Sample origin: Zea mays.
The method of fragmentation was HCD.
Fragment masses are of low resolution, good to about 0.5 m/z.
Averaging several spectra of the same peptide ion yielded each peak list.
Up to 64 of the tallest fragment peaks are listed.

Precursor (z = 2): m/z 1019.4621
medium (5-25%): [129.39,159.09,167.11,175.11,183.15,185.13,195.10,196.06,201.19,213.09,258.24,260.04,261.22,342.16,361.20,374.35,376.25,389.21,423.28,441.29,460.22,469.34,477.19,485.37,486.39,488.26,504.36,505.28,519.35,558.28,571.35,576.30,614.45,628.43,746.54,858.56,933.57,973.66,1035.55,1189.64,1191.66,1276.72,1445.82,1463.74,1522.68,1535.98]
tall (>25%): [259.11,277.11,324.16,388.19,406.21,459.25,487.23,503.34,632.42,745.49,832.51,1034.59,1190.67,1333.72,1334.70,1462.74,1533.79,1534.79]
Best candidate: EM(+15.99)EVAEGSSEDILEELNK
Estimated probability: 99%
Modifications: oxidation on M2
Explained intensity: 60%
Bond coverage: 14 of 17
Order taken from the database: E1-M2, S9-E10, N17-K18
Labelled peaks:
388.19 b3-H2O
259.11 b2-H2O
1333.72 y12
1533.79 y14
487.23 b4-H2O
1534.79 y14 iso1
1334.70 y12 iso1
503.34 y4
277.11 b2
745.49 y6
1462.74 y13
406.21 b3
632.42 y5
1463.74 y13 iso1
261.22 y2
389.21 b3-H2O iso1
1189.64 y10
858.56 y7
558.28 b5-H2O
374.35 y3
477.19 a4
505.28 b4
1276.72 y11
746.54 y6 iso1
488.26 b4-H2O iso1
485.37 y4-H2O
973.66 y8
614.45 y5-H2O
576.30 b5
504.36 y4 iso1